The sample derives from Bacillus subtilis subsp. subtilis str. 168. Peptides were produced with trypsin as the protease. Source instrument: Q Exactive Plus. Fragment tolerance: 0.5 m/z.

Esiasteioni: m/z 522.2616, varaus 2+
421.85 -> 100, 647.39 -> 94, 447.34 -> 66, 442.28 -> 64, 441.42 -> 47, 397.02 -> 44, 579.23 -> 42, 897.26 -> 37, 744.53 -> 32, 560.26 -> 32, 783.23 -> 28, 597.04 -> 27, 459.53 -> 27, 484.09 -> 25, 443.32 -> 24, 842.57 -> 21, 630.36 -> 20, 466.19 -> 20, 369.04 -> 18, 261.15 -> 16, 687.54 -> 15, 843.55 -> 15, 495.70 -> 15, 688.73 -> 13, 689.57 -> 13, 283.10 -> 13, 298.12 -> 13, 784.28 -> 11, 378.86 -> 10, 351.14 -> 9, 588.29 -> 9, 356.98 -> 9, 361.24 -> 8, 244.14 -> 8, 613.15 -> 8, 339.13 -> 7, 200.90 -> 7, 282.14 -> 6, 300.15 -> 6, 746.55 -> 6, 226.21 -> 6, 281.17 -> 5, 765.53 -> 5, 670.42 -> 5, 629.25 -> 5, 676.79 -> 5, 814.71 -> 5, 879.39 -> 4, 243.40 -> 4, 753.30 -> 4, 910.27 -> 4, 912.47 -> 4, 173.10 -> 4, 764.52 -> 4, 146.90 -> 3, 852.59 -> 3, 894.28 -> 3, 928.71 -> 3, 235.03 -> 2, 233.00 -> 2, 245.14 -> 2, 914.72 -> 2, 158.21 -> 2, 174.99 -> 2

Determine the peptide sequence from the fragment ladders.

Neutral mass 1042.509 Da (precursor m/z 522.2616, 2+).

Reading the y ions from the C-terminus, with water plus a proton (19.018) as the start:
y1 146.90: +127.88 = K/Q
y2 261.15: +114.25 = N
y3 447.34: +186.19 = W
y4 560.26: +112.92 = L/I
y5 647.39: +87.13 = S
End of the y ladder to MH+: 396.13 = residues left unassigned

b ions, from the N-terminus, starting at a proton (1.007):
b? 298.12: +297.11 = a gap (could be C(+57.02) + H, in either order)
b? 397.02: +98.90 = V
b? 484.09: +87.07 = S
b? 597.04: +112.95 = L/I
b? 783.23: +186.19 = W
b? 897.26: +114.03 = N
Mass difference, last b ion to MH+ minus H2O: 128.25 = K/Q

So far the sequence reads (297.11 Da)VSLWN(K/Q), with masses in place of the unread parts. Any L could be I.

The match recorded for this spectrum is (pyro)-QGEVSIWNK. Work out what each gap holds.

(pyro)-QGE accounts for the 297.11 gap (calc. 297.096).
Total: 1042.508 Da calculated, 1042.509 Da from the precursor.

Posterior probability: 0.99
Ions assigned:
  146.90 y1
  244.14 y2-NH3
  261.15 y2
  298.12 b3
  369.04 a4
  397.02 b4
  447.34 y3
  466.19 b5-H2O
  484.09 b5
  560.26 y4
  579.23 b6-H2O
  597.04 b6
  629.25 y5-H2O
  647.39 y5
  783.23 b7
  784.28 b7 13C
  879.39 b8-H2O
  897.26 b8